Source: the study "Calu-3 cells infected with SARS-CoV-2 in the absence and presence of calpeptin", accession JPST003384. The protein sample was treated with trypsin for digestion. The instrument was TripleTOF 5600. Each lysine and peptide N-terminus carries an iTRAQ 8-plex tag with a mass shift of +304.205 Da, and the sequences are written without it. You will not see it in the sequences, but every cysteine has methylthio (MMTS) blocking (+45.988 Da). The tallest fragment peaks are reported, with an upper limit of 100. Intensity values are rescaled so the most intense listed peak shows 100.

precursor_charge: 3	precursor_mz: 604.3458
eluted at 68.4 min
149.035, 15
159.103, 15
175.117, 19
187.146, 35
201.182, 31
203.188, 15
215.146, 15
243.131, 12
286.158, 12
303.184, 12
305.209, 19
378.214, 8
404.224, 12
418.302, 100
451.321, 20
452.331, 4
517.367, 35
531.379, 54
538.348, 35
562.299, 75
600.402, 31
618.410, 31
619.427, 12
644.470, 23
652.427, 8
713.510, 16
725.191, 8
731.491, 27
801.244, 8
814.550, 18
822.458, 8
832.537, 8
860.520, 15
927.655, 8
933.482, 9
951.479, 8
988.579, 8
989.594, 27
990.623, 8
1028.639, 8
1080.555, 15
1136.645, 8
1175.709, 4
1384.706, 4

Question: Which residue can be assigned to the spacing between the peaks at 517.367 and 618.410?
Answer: Subtraction gives 101.043, which matches the residue mass of threonine (T) (101.048).

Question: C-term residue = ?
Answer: Arginine, R.

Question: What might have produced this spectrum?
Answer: LVTLEEFLASTQR [confident]

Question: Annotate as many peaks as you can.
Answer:
  175.117 y1
  404.224 y3
  562.299 y5
  822.458 y7
  951.479 y8
  418.302 b1
  517.367 b2
  618.410 b3
  731.491 b4
  989.594 b6
  1136.645 b7
  933.482 y8-H2O
  600.402 b3-H2O
  243.131 internal LE
  305.209 intact tag

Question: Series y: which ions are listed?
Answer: y1, y3, y5, y7 and y8.